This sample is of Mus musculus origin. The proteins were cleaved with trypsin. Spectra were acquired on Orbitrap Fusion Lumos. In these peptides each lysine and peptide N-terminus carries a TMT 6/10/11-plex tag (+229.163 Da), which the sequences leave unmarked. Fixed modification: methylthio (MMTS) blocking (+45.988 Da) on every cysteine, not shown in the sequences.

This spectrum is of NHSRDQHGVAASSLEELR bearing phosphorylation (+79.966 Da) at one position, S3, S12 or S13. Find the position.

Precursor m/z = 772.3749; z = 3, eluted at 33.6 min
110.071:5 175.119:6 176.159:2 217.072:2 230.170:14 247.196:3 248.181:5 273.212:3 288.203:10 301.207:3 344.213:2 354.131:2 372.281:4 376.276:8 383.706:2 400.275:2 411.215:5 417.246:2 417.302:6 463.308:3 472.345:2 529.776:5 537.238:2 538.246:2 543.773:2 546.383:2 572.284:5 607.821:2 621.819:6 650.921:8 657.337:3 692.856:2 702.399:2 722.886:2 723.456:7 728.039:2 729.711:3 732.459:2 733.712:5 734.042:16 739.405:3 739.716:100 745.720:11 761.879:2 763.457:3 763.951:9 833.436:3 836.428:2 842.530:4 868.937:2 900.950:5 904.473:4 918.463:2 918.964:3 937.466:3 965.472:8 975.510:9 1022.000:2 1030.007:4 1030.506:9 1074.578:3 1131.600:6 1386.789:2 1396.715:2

The signal assigned to y8 at 904.473, y9 at 975.510 and y11 at 1131.600 is compatible with S3 and not with S12. For y8 at 904.473, y9 at 975.510 and y11 at 1131.600, S3 gives a match and placement on S13 gives none. Assigned site S3: NHS(ph)RDQHGVAASSLEELR.

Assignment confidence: 99%
Fragment assignments:
739.72: precursor-H3PO4+++
230.17: whole tag
288.20: y2
975.51: y9
965.47: b16-H3PO4++
1131.60: y11
621.82: b9-H3PO4++
175.12: y1
900.95: b15-H3PO4++
110.07: Imm-H
572.28: b8-H3PO4++
411.22: b5-H3PO4++
904.47: y8
1074.58: y10
937.47: y17-H3PO4++
833.44: y7
657.34: b10-H3PO4++
1396.72: y13
543.77: b7-H3PO4++
868.94: y16-H3PO4++
417.25: y3
692.86: b11-H3PO4++
344.21: b1
836.43: b14-H3PO4++